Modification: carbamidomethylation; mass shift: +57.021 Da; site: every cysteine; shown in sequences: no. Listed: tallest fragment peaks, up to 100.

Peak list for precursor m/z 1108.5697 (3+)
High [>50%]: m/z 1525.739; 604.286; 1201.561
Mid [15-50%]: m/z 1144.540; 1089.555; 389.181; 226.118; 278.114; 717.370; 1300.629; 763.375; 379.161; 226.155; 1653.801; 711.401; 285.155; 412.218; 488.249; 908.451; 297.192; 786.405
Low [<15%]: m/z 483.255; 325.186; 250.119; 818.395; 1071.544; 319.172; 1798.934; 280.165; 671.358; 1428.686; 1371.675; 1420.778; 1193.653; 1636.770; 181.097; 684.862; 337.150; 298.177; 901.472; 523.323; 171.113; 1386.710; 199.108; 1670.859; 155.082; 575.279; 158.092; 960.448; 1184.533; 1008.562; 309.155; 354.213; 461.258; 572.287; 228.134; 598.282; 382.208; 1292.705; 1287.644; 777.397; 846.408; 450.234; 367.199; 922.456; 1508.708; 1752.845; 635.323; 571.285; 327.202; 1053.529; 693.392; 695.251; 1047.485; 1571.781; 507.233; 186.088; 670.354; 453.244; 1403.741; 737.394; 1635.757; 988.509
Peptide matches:
1. NYTPKPTVSTPTVNAVQPGAVGPSNELPGMSGR - 99%
Modified residues: none
Theoretical neutral mass: 3322.6616 Da
Mass error: +7.7 ppm
Protein match: Synaptopodin-2 (SYNPO2, Q9UMS6)
Organism: Homo sapiens
Measured neutral mass: 3322.687 Da
Residues whose order the peaks leave open: N1-Y2, P4-V8, P11-T12, N14-A15, G29-M30, S31-R33
Fragment annotation:
155.08	internal-PG
158.09	y1-NH3
171.11	internal-AV
181.10	internal-TP-H2O
186.09	internal-NA
199.11	internal-TP
226.12	internal-QP
226.16	internal-PK
228.13	internal-VQ
250.12	a2
278.11	b2
280.17	internal-PTV-H2O
285.16	internal-VNA
298.18	internal-PTV
319.17	y3
325.19	internal-VQP
327.20	internal-TPK
379.16	b3
382.21	internal-VQPG
412.22	internal-PTVN
483.26	internal-PTVNA
507.23	y5
523.32	internal-PKPTV
604.29	y6
635.32	b12-H2O²⁺
684.86	b13-H2O²⁺
717.37	y7
763.38	y16²⁺
777.40	b15-H2O²⁺
786.41	b15²⁺
818.40	y17-H2O²⁺
846.41	y8
901.47	b8
960.45	y9
988.51	b9
1047.49	y10
1071.54	b10-H2O
1089.56	b10
1144.54	y11
1184.53	y12-NH3
1201.56	y12
1287.64	b12
1300.63	y13
1371.68	y14
1386.71	b13
1428.69	y15
1508.71	y16-NH3
1525.74	y16
1636.77	y17-NH3
1653.80	y17
1670.86	b16
1798.93	b17

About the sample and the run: Origin (species): Homo sapiens. Conditions of this sample: clinical group: histologically normal; time: adult; material: gallbladder; extract: basic reversed-phase peptide fractionation; method: basic reversed-phase fractionation, LTQ Orbitrap Elite; fraction: 11. Fragmentation: HCD.